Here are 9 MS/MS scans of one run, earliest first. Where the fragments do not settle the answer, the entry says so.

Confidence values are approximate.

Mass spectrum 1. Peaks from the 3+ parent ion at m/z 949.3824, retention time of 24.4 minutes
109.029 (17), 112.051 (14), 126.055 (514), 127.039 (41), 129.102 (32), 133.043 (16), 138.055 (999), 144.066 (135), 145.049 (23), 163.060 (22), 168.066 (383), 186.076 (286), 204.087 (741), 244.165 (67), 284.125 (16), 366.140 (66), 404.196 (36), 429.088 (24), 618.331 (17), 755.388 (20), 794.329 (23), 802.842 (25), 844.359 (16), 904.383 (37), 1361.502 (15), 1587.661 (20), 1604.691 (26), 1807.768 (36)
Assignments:
129.102	y1-H2O+
133.043	C(cam) immonium
138.055	HexNAc fragment oxonium
144.066	HexNAc fragment oxonium
168.066	HexNAc-2H2O oxonium
186.076	HexNAc-H2O oxonium
204.087	HexNAc oxonium
244.165	y2+
366.140	HexHexNAc oxonium
404.196	y3+
618.331	y5+
755.388	y6+
802.842	Y0++
904.383	Y1++
1604.691	Y0+
1807.768	Y1+
Likeliest peptide: GSC(cam)NTESNHTLC(cam)PK with an N-glycan of about 1241 Da, composition not settled
Posterior probability: 90%
Close rivals: none in contention
Neutral mass: 2845.125 Da

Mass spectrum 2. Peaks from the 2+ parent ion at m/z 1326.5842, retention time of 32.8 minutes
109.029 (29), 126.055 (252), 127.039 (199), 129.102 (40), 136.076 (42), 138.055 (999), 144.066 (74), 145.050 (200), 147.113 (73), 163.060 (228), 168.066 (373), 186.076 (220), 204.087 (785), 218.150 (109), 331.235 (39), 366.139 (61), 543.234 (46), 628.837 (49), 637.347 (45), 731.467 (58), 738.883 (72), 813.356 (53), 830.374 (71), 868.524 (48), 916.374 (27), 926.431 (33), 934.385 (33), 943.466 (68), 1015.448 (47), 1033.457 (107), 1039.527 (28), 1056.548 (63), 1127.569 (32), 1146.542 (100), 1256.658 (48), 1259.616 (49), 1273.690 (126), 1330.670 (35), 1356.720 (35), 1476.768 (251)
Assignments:
129.102	y1-H2O+
136.076	Y immonium
138.055	HexNAc fragment oxonium
144.066	HexNAc fragment oxonium
147.113	y1+
168.066	HexNAc-2H2O oxonium
186.076	HexNAc-H2O oxonium
204.087	HexNAc oxonium
218.150	y2+
331.235	y3+
366.139	HexHexNAc oxonium
543.234	b4+
637.347	Y0++
731.467	y7+
738.883	Y1++
813.356	b7-NH3+
830.374	b7+
868.524	y8+
926.431	b8-NH3+
943.466	b8+
1039.527	b9-NH3+
1056.548	b9+
1273.690	Y0+
1476.768	Y1+
Likeliest peptide: YQN(HexNAc2Hex6)HSTVIIAK
Posterior probability: 90%
Close rivals: none in contention
PTMs: an N-glycan of composition HexNAc2Hex6 on N3
Neutral mass: 2651.154 Da
Residues the ladder does not order: Y1-N3, S5-V7

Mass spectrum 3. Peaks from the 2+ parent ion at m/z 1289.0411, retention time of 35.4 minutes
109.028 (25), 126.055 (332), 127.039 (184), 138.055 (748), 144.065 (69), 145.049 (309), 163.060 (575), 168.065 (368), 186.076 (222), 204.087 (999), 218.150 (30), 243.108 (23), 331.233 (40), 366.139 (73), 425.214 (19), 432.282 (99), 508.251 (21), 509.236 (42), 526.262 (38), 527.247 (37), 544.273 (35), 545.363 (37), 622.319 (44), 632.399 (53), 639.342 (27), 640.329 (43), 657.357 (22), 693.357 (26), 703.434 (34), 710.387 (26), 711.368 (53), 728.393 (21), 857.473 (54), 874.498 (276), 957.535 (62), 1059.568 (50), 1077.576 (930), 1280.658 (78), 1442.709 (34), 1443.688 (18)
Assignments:
138.055	HexNAc fragment oxonium
144.065	HexNAc fragment oxonium
168.065	HexNAc-2H2O oxonium
186.076	HexNAc-H2O oxonium
204.087	HexNAc oxonium
218.150	y2+
243.108	b3+
331.233	y3+
366.139	HexHexNAc oxonium
425.214	b5-H2O+
432.282	y4+
526.262	b6-H2O+
527.247	b6-NH3+
544.273	b6+
545.363	y5+
632.399	y6+
639.342	b7-H2O+
640.329	b7-NH3+
657.357	b7+
703.434	y7+
710.387	b8-H2O+
711.368	b8-NH3+
728.393	b8+
874.498	Y0+
1077.576	Y1+
1280.658	Y2+
1442.709	Y3+
Likeliest peptide: GN(HexNAc2Hex8)ASLTLAK
Posterior probability: 90%
Close rivals: none in contention
PTMs: an N-glycan of composition HexNAc2Hex8 on N2
Neutral mass: 2576.068 Da
Residues the ladder does not order: G1-N2

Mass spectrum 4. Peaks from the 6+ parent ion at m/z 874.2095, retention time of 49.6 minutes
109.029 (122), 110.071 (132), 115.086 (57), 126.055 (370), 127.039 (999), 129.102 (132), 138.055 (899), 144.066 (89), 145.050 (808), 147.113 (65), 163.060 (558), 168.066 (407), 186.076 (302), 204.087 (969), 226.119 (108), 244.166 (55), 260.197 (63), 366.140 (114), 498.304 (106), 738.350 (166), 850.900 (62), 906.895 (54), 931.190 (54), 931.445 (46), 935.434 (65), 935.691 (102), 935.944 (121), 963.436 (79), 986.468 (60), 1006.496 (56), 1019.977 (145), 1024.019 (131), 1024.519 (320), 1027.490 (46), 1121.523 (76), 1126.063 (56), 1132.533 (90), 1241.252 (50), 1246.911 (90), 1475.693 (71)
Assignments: no ion series assigned
Likeliest peptide: no reliable match
Neutral mass: 5239.213 Da

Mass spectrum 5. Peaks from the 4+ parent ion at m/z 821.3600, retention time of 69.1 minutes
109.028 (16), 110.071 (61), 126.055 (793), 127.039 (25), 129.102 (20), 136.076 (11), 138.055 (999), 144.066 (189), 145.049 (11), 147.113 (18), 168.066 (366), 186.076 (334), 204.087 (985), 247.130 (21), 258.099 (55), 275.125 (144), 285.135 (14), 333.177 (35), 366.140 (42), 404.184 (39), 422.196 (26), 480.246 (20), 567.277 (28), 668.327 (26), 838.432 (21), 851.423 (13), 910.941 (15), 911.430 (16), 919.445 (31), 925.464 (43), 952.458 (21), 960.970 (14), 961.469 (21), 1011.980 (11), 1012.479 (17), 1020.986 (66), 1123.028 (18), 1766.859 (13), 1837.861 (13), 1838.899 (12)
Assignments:
110.071	H immonium
129.102	y1-H2O+
136.076	Y immonium
138.055	HexNAc fragment oxonium
144.066	HexNAc fragment oxonium
147.113	y1+
168.066	HexNAc-2H2O oxonium
186.076	HexNAc-H2O oxonium
204.087	HexNAc oxonium
247.130	a2+
275.125	b2+
285.135	int HF
333.177	y3+
366.140	HexHexNAc oxonium
404.184	b3-H2O+
422.196	b3+
480.246	y4+
567.277	y5+
668.327	y6+
838.432	y8+
919.445	Y0++
925.464	y9+
1020.986	Y1++
Likeliest peptide: HHFYTNISGLTSFGEK with an N-glycan of about 1445 Da, composition not settled
Posterior probability: 90%
Close rivals: none in contention
Neutral mass: 3281.411 Da

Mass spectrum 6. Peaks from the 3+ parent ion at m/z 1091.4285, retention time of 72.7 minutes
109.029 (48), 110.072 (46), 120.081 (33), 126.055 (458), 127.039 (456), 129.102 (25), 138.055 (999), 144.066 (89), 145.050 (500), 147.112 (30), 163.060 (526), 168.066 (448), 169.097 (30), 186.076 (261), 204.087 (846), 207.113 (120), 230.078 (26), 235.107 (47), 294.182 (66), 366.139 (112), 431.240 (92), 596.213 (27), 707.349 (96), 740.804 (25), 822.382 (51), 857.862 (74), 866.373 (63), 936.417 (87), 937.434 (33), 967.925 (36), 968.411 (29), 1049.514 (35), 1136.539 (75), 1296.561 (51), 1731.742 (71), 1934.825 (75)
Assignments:
110.072	H immonium
120.081	F immonium
129.102	y1-H2O+
138.055	HexNAc fragment oxonium
144.066	HexNAc fragment oxonium
147.112	y1+
168.066	HexNAc-2H2O oxonium
186.076	HexNAc-H2O oxonium
204.087	HexNAc oxonium
207.113	a2+
230.078	int ND
235.107	b2+
294.182	y2+
366.139	HexHexNAc oxonium
431.240	y3+
596.213	b5+
707.349	y5+
740.804	y12-NH3++
822.382	y6+
866.373	Y0++
936.417	y7+
967.925	Y1++
1049.514	y8+
1136.539	y9+
1296.561	y10+
1731.742	Y0+
1934.825	Y1+
Likeliest peptide: SFSN(HexNAc2Hex7)C(cam)SLNDFEHFK
Posterior probability: 90%
Close rivals: none in contention
PTMs: an N-glycan of composition HexNAc2Hex7 on N4 and carbamidomethylation on C5
Neutral mass: 3271.264 Da
Residues the ladder does not order: S1-F2, S3-N4, F10-E11

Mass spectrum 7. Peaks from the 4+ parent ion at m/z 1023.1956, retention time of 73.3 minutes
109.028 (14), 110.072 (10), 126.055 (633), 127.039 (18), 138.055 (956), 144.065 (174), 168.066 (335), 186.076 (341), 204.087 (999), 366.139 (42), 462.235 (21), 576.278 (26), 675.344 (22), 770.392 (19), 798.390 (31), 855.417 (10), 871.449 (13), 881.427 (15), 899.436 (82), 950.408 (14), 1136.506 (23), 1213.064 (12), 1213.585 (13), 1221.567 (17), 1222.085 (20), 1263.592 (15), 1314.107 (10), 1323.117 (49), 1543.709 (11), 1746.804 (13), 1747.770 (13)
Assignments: no ion series assigned
Likeliest peptide: no confident match
Neutral mass: 4088.753 Da

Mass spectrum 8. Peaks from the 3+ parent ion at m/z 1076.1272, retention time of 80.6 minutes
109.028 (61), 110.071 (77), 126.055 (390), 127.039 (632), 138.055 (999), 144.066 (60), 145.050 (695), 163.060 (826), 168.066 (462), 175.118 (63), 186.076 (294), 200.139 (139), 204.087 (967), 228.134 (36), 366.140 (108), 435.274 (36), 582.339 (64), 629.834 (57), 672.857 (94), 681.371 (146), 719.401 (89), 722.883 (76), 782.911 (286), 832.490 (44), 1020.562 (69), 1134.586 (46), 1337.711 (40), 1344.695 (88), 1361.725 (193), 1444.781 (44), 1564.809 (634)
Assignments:
110.071	H immonium
138.055	HexNAc fragment oxonium
144.066	HexNAc fragment oxonium
168.066	HexNAc-2H2O oxonium
175.118	y1+
186.076	HexNAc-H2O oxonium
200.139	a2+
204.087	HexNAc oxonium
228.134	b2+
366.140	HexHexNAc oxonium
435.274	y3+
582.339	y4+
681.371	Y0++
719.401	y5+
782.911	Y1++
832.490	y6+
1020.562	y8+
1134.586	y9+
1361.725	Y0+
1564.809	Y1+
Likeliest peptide: NIN(HexNAc2Hex9)STLHFFIR
Posterior probability: 90%
Close rivals: none in contention
PTMs: an N-glycan of composition HexNAc2Hex9 on N3
Neutral mass: 3225.360 Da
Residues the ladder does not order: N1-I2, S4-T5, F9-I10

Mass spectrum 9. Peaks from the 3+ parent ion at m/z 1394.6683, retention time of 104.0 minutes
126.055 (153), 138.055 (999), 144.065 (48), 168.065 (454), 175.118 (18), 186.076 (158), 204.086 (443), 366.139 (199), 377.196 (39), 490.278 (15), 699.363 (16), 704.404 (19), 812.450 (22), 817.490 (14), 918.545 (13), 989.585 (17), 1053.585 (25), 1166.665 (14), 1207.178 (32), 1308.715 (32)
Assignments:
138.055	HexNAc fragment oxonium
144.065	HexNAc fragment oxonium
168.065	HexNAc-2H2O oxonium
175.118	y1+
186.076	HexNAc-H2O oxonium
204.086	HexNAc oxonium
366.139	HexHexNAc oxonium
377.196	y3+
490.278	y4+
699.363	b6+
704.404	y6+
812.450	b7+
817.490	y7+
918.545	y8+
989.585	y9+
1053.585	b9+
1166.665	b10+
1207.178	Y0++
1308.715	Y1++
Likeliest peptide: KLDNEVLQLLSGNATLTLIAMR with an N-glycan of about 1769 Da, composition not settled
Posterior probability: 90%
Close rivals: none in contention
Neutral mass: 4180.983 Da

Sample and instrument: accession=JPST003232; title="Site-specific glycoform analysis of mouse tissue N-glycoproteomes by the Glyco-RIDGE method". Organism of origin: Mus musculus. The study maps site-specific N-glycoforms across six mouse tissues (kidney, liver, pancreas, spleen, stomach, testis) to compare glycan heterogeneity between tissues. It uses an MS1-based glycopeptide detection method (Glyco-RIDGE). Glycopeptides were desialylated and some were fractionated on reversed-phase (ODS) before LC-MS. Sample conditions: material: testis. Enzyme used for proteolysis: trypsin. The instrument was LTQ Orbitrap Velos.